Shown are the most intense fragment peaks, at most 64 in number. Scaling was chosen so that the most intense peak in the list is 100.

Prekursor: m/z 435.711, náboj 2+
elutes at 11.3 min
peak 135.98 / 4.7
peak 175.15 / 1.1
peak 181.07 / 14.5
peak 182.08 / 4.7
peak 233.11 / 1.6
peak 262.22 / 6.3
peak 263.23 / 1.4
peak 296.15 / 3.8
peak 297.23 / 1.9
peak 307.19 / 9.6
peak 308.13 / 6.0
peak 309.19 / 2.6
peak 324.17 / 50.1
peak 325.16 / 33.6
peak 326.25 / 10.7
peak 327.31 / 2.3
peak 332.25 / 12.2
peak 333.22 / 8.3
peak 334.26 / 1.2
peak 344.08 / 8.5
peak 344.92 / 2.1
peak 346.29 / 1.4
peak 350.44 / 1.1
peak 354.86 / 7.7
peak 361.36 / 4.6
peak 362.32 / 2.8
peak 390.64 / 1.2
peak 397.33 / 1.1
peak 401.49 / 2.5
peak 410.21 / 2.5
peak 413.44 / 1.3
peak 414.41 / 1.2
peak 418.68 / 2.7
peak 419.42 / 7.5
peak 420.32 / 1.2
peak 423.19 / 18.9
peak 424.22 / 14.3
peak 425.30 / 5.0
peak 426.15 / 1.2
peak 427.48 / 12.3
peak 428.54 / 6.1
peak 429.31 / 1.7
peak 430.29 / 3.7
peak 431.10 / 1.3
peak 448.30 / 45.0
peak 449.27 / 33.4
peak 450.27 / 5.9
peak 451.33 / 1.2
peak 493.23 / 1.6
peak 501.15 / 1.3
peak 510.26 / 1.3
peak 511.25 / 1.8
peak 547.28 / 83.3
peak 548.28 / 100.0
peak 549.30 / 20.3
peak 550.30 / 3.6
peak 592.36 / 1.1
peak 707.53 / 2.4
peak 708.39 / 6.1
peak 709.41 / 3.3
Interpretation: YC(+57.02)VSVSR
Estimated confidence: 0.99
Modified residues: carbamidomethylation on C2 | Formula: C36H59N11O12S | Backbone bonds with an ion: 5 of 6
Ion assignments:
- y2, 262.22
- a2, 296.15
- b2, 324.17
- y3, 361.36
- b3, 423.19
- y4-H2O, 430.29
- y4-H2O isotope, 431.10
- y4, 448.30
- y5, 547.28
- y6, 707.53

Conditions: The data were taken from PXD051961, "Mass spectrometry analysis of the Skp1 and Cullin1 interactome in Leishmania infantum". The material is from Leishmania infantum. Sample conditions: material: promastigote cells; genotype: parental Cas9 T7 (untagged control); treatment: anti-myc pull-down, no bait (control); extract: anti-myc immunoprecipitate, on-bead tryptic digest. enzyme=trypsin. Precursors were fragmented using CID; instrument: LTQ Orbitrap Velos. Low-resolution MS/MS; allow 0.5 m/z on fragment masses.